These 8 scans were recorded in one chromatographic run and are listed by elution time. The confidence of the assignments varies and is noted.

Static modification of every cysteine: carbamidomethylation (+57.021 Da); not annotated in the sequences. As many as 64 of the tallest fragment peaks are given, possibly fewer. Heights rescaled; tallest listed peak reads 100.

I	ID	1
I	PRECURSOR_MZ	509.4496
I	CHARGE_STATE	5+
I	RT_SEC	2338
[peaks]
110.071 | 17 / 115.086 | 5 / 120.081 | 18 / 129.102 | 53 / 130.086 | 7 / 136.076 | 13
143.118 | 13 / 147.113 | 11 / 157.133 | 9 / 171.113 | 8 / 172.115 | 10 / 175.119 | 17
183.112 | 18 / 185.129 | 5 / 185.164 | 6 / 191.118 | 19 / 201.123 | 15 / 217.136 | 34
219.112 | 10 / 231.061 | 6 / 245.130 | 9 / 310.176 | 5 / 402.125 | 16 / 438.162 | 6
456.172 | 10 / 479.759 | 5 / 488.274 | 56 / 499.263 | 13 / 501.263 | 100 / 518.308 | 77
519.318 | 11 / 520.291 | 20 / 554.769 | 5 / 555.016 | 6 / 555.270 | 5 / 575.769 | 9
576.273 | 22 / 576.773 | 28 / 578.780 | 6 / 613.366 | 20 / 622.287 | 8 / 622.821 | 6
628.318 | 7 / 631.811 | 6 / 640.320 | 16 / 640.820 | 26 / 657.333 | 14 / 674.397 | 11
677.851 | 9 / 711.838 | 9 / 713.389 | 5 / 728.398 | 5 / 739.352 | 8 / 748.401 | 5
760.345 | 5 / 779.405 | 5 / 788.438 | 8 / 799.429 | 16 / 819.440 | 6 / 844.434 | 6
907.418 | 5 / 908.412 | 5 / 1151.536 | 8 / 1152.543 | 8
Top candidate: EVVAASHELGQDYEHVTM[Oxidation]LRDK (confidence 0.60)
Assigned peaks: y1 147.11 | y6 779.41 | y11++ 711.84 | y19+++ 739.35 | y1-H2O 129.10 | y1-NH3 130.09 | y8-H2O++ 499.26 | b3-H2O 310.18 | a2 201.12 | immonium H 110.07 | immonium Y 136.08
Looks chimeric with: DDNGVPFVR, 2+, precursor 509.75. Ions: y1 175.12 | b2 231.06 | b4 402.13 | y4 518.31 | y6 674.40 | y7 788.44

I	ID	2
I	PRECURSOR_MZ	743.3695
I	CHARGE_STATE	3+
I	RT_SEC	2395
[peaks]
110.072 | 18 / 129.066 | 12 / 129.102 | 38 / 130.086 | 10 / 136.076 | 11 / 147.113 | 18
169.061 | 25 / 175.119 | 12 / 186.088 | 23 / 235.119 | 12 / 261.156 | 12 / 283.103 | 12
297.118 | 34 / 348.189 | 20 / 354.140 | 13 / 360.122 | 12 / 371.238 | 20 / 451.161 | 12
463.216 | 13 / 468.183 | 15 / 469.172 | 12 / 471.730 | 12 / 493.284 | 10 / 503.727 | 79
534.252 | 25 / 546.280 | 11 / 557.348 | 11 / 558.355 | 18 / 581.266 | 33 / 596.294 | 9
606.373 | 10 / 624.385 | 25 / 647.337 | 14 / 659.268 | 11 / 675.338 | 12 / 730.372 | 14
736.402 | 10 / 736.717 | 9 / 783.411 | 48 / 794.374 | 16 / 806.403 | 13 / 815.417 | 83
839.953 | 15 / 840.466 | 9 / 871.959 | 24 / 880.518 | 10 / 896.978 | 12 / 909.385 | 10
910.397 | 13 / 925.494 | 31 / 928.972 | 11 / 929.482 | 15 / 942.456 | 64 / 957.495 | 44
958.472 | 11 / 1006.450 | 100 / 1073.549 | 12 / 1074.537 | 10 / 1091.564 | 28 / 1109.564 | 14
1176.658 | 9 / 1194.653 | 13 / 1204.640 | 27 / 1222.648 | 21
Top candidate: EGQGNLPVRGTIPDM[Oxidation]IADSNK (confidence 0.99)
Molecular formula: C92H154N28O34S | Calculated monoisotopic mass: 2227.0903 Da | Protein match: NEDD8-activating enzyme E1 regulatory subunit (Nae1, Q8VBW6) | Taxon: Mus musculus | Residues the ladder does not order: E1-Q3, P7-T11
Assigned peaks: y1 147.11 | y2 261.16 | y3 348.19 | y4 463.22 | y5 534.25 | y6 647.34 | y7 794.37 | y8 909.39 | y9 1006.45 | y9++ 503.73 | y15++ 815.42 | y16++ 871.96 | y17++ 928.97 | y18++ 957.50 | b11 1109.56 | b12 1222.65 | y1-H2O 129.10 | y1-NH3 130.09 | y7-CH4SO 730.37 | y9-CH4SO 942.46 | y9-CH4SO++ 471.73 | y15-H2O++ 806.40 | y17-CH4SO++ 896.98 | y18-CH4SO++ 925.49 | b2-H2O 169.06 | b3-H2O 297.12 | b4-H2O 354.14 | b5-H2O 468.18 | b5-NH3 469.17 | b6-H2O 581.27 | b11-H2O 1091.56 | b11-H2O++ 546.28 | b12-H2O 1204.64 | a12 1194.65 | internal-GQ 186.09 | internal-PDM[Oxidation] 360.12 | internal-PVRGTI 624.39 | internal-PDM[Oxidation]IAD 659.27

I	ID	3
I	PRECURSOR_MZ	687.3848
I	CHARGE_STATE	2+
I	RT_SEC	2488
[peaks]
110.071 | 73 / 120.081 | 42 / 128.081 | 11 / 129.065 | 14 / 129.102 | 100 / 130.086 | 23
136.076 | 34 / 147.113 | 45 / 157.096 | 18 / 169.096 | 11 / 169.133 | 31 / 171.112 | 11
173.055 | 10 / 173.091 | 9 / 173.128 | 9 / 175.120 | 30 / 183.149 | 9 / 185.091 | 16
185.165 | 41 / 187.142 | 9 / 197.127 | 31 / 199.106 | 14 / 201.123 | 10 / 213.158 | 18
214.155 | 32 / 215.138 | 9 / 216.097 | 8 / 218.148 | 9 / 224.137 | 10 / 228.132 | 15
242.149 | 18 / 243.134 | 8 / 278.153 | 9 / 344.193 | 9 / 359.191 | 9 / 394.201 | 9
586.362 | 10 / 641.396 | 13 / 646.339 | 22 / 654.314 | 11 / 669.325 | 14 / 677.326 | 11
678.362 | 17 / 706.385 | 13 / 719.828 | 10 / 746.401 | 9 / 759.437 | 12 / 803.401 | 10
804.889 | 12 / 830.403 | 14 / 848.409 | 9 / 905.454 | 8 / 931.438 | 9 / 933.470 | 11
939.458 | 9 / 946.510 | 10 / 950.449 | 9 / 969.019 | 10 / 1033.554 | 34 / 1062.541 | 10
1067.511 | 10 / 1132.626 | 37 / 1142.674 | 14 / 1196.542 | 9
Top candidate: QIVSSIQEQITK (confidence 0.90)
Molecular formula: C59H104N16O21 | Calculated monoisotopic mass: 1372.7562 Da | Residues the ladder does not order: Q1-I2, S5-I6, Q7-T11
Assigned peaks: y1 147.11 | y6 746.40 | y8 946.51 | y9 1033.55 | y10 1132.63 | b2 242.15 | y1-H2O 129.10 | y1-NH3 130.09 | b2-H2O 224.14 | a2 214.16

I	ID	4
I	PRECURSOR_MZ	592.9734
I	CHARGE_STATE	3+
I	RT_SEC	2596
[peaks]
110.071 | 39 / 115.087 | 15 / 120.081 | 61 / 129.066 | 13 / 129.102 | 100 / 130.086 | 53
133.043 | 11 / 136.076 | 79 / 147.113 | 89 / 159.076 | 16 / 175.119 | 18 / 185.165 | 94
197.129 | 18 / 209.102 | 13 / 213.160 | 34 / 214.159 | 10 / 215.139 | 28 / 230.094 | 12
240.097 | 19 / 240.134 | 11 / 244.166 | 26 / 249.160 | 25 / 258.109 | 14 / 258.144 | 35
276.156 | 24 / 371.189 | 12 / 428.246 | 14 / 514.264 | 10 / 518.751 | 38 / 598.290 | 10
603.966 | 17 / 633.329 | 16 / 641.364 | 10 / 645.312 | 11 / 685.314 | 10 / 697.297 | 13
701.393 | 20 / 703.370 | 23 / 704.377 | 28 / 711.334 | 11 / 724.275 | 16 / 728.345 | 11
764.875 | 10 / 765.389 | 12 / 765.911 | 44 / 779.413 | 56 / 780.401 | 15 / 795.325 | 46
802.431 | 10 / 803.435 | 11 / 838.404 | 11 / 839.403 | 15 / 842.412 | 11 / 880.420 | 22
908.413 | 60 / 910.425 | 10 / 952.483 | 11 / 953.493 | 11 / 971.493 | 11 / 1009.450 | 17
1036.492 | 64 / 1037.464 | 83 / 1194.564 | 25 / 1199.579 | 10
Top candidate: VIEQLGTPCPEFMKK (confidence 0.90)
Molecular formula: C79H129N19O23S2 | Calculated monoisotopic mass: 1775.8950 Da | Residues the ladder does not order: V1-I2, E3-L5, G6-T7, P8-C9, P10-K14
Assigned peaks: y1 147.11 | y6 779.41 | y8 1036.49 | y8++ 518.75 | y10 1194.56 | b2 213.16 | y1-H2O 129.10 | y1-NH3 130.09 | a2 185.17 | internal-IEQ 371.19 | immonium F 120.08 | immonium C(cam) 133.04

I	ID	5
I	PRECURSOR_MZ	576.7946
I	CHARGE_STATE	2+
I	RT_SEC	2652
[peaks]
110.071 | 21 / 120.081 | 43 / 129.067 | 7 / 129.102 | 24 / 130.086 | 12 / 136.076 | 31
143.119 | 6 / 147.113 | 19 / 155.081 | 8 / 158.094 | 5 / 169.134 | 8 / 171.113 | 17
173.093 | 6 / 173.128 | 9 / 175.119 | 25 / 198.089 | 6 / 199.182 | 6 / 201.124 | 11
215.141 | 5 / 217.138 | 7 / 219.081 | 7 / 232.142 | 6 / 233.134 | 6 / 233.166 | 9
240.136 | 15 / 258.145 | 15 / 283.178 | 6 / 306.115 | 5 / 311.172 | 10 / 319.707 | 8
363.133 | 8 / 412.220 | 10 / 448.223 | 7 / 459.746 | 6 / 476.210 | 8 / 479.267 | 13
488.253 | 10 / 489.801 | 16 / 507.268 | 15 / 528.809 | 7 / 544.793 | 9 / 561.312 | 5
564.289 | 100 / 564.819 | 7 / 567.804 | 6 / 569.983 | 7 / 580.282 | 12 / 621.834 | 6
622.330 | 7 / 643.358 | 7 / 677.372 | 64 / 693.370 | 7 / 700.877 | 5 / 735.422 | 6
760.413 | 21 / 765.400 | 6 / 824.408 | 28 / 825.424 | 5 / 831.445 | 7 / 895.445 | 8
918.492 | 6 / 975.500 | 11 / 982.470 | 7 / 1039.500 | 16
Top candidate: LGSAM[Oxidation]IGGFAGR (confidence 0.99)
Molecular formula: C49H81N15O15S | Calculated monoisotopic mass: 1151.5757 Da | Residues the ladder does not order: G8-A10
Assigned peaks: y1 175.12 | y2 232.14 | y5 507.27 | y6 564.29 | y7 677.37 | y8 824.41 | y9 895.45 | y9++ 448.22 | y10 982.47 | y11 1039.50 | b2 171.11 | b3 258.15 | y1-NH3 158.09 | y8-CH4SO 760.41 | y9-CH4SO 831.45 | y11-CH4SO 975.50 | b3-H2O 240.14 | b4-H2O 311.17 | b5-CH4SO 412.22 | a2 143.12 | precursor-CH4SO++ 544.79 | internal-AG 129.07 | internal-AM[Oxidation] 219.08 | internal-GSAM[Oxidation] 363.13 | immonium F 120.08

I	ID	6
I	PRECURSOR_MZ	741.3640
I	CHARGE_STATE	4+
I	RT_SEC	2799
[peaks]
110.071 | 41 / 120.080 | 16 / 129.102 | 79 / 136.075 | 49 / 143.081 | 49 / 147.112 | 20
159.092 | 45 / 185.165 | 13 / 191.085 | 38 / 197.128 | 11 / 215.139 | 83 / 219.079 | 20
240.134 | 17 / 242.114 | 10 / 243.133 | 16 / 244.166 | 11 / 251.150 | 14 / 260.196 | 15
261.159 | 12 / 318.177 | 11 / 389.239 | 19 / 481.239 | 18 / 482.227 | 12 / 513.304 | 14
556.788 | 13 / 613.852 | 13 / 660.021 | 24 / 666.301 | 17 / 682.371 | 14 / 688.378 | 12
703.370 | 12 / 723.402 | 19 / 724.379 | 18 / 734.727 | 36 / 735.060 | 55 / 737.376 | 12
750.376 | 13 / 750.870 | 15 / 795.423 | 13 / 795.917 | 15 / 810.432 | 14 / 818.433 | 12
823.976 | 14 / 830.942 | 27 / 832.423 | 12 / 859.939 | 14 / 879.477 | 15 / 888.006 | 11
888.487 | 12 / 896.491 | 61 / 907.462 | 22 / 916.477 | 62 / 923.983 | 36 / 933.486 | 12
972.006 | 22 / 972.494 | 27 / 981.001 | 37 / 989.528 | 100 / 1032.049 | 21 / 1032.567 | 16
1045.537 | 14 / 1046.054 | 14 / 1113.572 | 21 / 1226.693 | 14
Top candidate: SMSTAMQYCQQGLIHPHTGAVFKLEK (confidence 0.90)
Molecular formula: C129H204N36O38S3 | Calculated monoisotopic mass: 2961.4299 Da | Protein match: Quinone oxidoreductase-like protein 2 (Cryzl2, Q3UNZ8) | Taxon: Mus musculus | Residues the ladder does not order: S1-M2, S3-Q7, C9-Q10, G12-I14, P16-K23, L24-E25
Assigned peaks: y1 147.11 | y3 389.24 | y11 1226.69 | y11++ 613.85 | y12++ 682.37 | y15++ 823.98 | y16++ 888.01 | y18++ 1032.05 | y18+++ 688.38 | y19++ 1113.57 | b2 219.08 | y1-H2O 129.10 | y16-NH3++ 879.48 | a2 191.09 | immonium H 110.07 | immonium F 120.08 | immonium Y 136.08

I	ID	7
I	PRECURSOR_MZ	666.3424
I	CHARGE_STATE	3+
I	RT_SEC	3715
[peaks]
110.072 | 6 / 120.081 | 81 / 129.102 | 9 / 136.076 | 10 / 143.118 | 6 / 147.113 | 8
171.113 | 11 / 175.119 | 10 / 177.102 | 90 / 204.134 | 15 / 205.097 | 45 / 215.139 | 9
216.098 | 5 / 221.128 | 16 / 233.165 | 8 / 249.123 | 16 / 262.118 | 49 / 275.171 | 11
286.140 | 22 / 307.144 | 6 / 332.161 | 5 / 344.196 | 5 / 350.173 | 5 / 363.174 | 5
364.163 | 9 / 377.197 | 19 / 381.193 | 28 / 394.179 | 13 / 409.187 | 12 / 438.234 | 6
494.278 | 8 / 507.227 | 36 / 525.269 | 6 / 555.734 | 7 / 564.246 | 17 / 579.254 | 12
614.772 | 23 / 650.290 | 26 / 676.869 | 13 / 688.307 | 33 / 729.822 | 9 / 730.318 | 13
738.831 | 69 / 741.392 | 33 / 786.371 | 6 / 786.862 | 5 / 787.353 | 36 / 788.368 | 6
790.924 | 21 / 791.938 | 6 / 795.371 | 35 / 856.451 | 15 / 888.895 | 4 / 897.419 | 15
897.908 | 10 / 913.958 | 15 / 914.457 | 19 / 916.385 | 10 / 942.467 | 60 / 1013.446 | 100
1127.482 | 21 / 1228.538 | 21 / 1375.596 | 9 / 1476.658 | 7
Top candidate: IGDMVEFRGPSGLLSYAGK (confidence 0.99)
Molecular formula: C89H141N23O27S | Calculated monoisotopic mass: 1996.0088 Da | Protein match: NADH-cytochrome b5 reductase 1 (Cyb5r1, Q9DB73) | Taxon: Mus musculus | Residues the ladder does not order: F7-L14
Assigned peaks: y1 147.11 | y2 204.13 | y3 275.17 | y4 438.23 | y5 525.27 | y13++ 676.87 | y14++ 741.39 | y15++ 790.92 | y16++ 856.45 | y17++ 913.96 | y18++ 942.47 | b2 171.11 | b3 286.14 | y1-H2O 129.10 | a2 143.12 | internal-MVEF 507.23 | immonium F 120.08 | immonium Y 136.08 | y17++ 13C 914.46
Looks chimeric with: GFGFITFTNPEHASDAMR, 3+, precursor 666.64. Ions: y1 175.12 | b2 205.10 | b3 262.12 | y3 377.20 | b4 409.19 | y5 579.25 | y6 650.29 | y7 787.35 | y9 1013.45 | y10 1127.48 | y11 1228.54 | y13 1476.66

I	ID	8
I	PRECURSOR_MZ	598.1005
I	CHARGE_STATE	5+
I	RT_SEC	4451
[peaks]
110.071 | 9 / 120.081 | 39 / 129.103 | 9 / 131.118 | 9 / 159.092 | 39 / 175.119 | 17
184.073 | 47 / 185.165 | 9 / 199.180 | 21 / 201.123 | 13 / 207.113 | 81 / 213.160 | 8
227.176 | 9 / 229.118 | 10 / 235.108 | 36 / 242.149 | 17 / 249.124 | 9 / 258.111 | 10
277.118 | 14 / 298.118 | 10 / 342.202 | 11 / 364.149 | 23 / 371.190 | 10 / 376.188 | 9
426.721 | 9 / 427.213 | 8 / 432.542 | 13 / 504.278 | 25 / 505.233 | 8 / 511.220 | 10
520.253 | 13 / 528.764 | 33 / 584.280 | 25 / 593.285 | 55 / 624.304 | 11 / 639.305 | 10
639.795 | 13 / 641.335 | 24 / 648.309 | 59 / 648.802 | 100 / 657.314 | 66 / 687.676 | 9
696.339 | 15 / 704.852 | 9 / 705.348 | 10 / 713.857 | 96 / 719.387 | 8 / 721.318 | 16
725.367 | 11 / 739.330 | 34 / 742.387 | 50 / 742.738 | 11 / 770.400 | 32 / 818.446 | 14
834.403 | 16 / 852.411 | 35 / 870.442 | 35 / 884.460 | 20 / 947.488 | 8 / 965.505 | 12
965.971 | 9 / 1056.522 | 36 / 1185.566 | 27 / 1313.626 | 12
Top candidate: DM[Oxidation]ANPTALLLSAVM[Oxidation]MLRHMGLFDHAAK (confidence 0.15); or DM[Oxidation]ANPTALLLSAVMM[Oxidation]LRHMGLFDHAAK (confidence 0.10); or DM[Oxidation]ANPTALLLSAVMMLRHM[Oxidation]GLFDHAAK (confidence 0.10); or QIEYEYKLAQALHEMREQHDAQVR with an M+1 precursor (confidence 0.05)
Assigned peaks, taking the likeliest candidate: y10+++ 376.19 | y17++ 965.97 | b10 1056.52 | y1-H2O 129.10 | y2-NH3 201.12 | immonium H 110.07 | immonium F 120.08

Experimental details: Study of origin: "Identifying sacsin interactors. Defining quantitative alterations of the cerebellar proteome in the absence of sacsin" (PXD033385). Species listed for the study: Homo sapiens and Mus musculus. Cleaved with trypsin. Dissociation method: HCD.